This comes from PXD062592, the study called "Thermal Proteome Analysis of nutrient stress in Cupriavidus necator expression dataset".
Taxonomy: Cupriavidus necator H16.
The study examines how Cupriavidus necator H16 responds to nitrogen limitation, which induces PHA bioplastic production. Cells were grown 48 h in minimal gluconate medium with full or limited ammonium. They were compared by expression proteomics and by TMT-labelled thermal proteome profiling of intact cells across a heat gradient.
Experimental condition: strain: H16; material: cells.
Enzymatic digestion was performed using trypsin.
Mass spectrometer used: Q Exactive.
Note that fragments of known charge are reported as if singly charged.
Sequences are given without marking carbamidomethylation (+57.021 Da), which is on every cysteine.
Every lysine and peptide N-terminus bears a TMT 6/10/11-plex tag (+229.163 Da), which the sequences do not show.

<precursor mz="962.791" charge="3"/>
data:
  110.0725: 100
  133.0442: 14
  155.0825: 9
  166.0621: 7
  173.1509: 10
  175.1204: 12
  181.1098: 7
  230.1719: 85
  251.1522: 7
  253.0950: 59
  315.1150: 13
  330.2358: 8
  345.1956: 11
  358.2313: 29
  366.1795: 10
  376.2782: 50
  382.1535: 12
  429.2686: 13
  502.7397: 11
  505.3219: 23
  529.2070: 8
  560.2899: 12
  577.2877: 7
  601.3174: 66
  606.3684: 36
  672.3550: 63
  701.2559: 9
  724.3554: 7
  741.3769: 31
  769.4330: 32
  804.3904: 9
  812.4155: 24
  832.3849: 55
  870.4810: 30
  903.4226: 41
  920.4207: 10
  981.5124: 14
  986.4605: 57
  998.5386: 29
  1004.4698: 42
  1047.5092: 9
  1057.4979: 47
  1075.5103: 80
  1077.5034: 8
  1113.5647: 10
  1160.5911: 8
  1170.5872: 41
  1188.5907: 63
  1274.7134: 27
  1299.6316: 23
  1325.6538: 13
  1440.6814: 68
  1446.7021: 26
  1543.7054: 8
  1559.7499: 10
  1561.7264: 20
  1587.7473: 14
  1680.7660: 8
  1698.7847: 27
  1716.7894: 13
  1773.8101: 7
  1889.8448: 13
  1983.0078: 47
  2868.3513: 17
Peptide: QAGDACATAIHDFEGDQTYTEK, secure
Mods: only the fixed ones | Formula: C117[13C]8H190N30[15N]2O44S | Cleavages seen: 20 of 21 | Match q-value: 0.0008 | Protein: DJ-1/PfpI family protein (thiJ, Q0KEM7) | Protein's organism: Cupriavidus necator | Neutral mass: 2885.351 Da
What each peak is: 376.2782 is y1, 505.3219 is y2, 606.3684 is y3, 769.4330 is y4, 870.4810 is y5, 998.5386 is y6, 1113.5647 is y7, 1170.5872 is y8, 1299.6316 is y9, 1446.7021 is y10, 1561.7264 is y11, 1698.7847 is y12, 358.2313 is b1, 429.2686 is b2, 601.3174 is b4, 672.3550 is b5, 832.3849 is b6, 903.4226 is b7, 1004.4698 is b8, 1075.5103 is b9, 1188.5907 is b10, 1325.6538 is b11, 1440.6814 is b12, 1587.7473 is b13, 1716.7894 is b14, 1773.8101 is b15, 981.5124 is y6-NH3, 577.2877 is y8-NH3++, 1543.7054 is y11-H2O, 1680.7660 is y12-H2O, 986.4605 is b8-H2O, 1057.4979 is b9-H2O, 330.2358 is a1, 804.3904 is a6, 1047.5092 is a9, 1160.5911 is a10, 1559.7499 is a13, 251.1522 is IH internal, 253.0950 is HD internal, 366.1795 is IHD internal, 529.2070 is HDFE internal, 110.0725 is immonium H, 133.0442 is immonium C(cam), 230.1719 is cleaved tag